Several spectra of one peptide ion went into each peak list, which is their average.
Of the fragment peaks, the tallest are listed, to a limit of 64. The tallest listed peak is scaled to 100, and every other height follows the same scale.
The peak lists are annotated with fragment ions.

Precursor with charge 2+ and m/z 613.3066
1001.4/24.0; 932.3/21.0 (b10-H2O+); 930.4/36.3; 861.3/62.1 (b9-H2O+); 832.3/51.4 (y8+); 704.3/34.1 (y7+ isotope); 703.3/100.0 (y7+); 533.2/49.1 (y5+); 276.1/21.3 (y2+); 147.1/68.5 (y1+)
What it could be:
* QPAPEVAADAEK	good
Modified residues: none | Elemental formula: C52H84N14O20 | Intensity explained: 87% | Bond coverage: 5 of 11 | Stretches of unproven order: Q1-P4, V6-A7, A8-A10

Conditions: The specimen is from Zea mays. Fragmentation = HCD. Fragment tolerance: 0.5 m/z.